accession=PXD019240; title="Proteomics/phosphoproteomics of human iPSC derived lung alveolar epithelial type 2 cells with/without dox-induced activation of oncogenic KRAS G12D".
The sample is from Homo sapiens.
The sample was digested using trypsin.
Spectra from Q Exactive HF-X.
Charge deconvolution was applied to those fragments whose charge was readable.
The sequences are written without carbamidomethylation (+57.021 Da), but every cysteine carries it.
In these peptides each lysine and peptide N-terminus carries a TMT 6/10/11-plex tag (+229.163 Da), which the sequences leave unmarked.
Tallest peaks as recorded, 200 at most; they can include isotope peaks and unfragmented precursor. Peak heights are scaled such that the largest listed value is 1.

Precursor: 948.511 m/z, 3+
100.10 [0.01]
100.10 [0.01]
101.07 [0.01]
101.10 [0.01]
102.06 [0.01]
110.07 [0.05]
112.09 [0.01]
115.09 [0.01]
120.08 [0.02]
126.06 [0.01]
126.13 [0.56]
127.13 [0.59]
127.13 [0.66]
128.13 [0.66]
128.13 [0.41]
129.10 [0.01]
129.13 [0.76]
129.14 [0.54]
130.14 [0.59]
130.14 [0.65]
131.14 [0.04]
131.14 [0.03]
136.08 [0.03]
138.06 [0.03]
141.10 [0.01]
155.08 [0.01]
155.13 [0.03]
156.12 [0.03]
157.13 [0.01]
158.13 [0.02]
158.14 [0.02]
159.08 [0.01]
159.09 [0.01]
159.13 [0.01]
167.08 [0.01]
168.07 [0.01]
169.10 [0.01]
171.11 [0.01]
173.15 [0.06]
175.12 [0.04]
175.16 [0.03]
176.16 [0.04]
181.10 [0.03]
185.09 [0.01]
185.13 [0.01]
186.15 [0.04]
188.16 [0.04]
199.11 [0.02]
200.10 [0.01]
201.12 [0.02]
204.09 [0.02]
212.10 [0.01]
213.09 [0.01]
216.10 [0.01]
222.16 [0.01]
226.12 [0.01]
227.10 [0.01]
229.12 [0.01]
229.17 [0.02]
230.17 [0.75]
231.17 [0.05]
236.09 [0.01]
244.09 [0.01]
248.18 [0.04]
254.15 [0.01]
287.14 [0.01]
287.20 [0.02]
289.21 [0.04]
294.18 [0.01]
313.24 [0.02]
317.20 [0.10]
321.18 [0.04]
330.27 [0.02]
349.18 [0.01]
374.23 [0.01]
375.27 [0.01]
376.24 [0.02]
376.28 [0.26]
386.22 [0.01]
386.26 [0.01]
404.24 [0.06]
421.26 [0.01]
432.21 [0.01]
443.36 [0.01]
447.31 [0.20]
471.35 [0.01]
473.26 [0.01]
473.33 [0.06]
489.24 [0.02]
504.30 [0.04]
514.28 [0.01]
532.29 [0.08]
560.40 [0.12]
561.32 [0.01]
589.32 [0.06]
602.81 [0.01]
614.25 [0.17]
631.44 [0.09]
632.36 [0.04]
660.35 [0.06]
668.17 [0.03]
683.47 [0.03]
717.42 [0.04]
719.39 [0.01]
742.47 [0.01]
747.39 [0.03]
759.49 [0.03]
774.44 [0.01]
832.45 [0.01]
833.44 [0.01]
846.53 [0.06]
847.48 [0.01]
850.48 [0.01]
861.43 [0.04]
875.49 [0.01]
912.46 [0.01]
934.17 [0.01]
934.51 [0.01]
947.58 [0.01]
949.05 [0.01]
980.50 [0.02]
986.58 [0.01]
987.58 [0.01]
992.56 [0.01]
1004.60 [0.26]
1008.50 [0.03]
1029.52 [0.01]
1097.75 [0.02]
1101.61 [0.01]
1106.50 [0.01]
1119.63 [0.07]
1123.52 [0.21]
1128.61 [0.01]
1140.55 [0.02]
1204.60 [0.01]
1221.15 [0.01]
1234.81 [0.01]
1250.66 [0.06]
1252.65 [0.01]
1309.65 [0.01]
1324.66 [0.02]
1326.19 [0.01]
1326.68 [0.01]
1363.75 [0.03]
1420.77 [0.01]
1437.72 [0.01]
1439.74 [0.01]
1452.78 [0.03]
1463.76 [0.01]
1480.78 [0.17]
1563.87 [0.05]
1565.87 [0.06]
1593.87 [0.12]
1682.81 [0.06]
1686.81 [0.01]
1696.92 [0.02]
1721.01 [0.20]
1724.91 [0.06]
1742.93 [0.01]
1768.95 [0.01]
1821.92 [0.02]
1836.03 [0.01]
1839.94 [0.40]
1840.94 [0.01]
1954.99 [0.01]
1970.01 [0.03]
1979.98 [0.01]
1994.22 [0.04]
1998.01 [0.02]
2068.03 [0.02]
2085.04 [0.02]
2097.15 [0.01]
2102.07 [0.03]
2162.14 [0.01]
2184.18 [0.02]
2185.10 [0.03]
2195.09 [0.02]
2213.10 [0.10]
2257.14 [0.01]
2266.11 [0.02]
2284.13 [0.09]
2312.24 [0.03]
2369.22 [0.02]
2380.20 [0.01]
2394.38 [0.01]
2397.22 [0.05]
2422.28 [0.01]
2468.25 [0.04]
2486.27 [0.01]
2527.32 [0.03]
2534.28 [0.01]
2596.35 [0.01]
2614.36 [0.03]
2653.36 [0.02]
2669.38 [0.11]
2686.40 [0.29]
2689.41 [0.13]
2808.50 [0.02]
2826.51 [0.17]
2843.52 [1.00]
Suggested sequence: SSQGASNFDKLMDGTSQALAK, probability 0.99
Formula: C113[13C]12H206N29[15N]3O40S
Theoretical neutral mass: 2842.5103 Da
Explained intensity: 81%
Cleavages seen: 19 of 20
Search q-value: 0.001
Protein: Wings apart-like protein homolog (WAPL, Q7Z5K2)
Stretches of unproven order: G14-T15
Peak assignments:
ion	m/z
immonium Q	101.07
immonium F	120.08
reporter ion	126.13
reporter ion	127.13
reporter ion	127.13
reporter ion	128.13
reporter ion	128.13
reporter ion	129.13
reporter ion	129.14
reporter ion	130.14
reporter ion	130.14
reporter ion	131.14
reporter ion	131.14
int. AL-CO	157.13
int. AS	159.08
int. AL	185.13
int. QA	200.10
int. SQ	216.10
intact tag	230.17
intact tag M+1	231.17
int. SQA	287.14
a1	289.21
b1	317.20
a2	376.24
y1	376.28
b2-H2O	386.22
b2	404.24
int. KL-CO	443.36
y2	447.31
int. KL	471.35
a3	504.30
b3-H2O	514.28
b3	532.29
y3	560.40
a4	561.32
b4	589.32
y4	631.44
a5	632.36
b5	660.35
int. DKLM	717.42
a6	719.39
y5-NH3	742.47
b6	747.39
y5	759.49
a7	833.44
y6	846.53
b7	861.43
a8	980.50
y8-H2O	986.58
y8-NH3	987.58
y8	1004.60
b8	1008.50
y9-H2O	1101.61
b9-NH3	1106.50
y9	1119.63
b9	1123.52
y10	1250.66
y11	1363.75
a10	1452.78
b10-NH3	1463.76
b10	1480.78
a11	1565.87
b11	1593.87
a12	1696.92
y12	1721.01
b12	1724.91
b13-H2O	1821.92
y13	1836.03
b13	1839.94
b13 M+1	1840.94
a15	1970.01
b15-H2O	1979.98
b15	1998.01
b16-NH3	2068.03
b16	2085.04
y15	2097.15
y16	2184.18
a17	2185.10
b17-H2O	2195.09
b17	2213.10
b18-H2O	2266.11
b18	2284.13
y18	2312.24
a19	2369.22
b19-NH3	2380.20
b19	2397.22
y19-H2O	2422.28
b20	2468.25
y20	2527.32
precursor	2843.52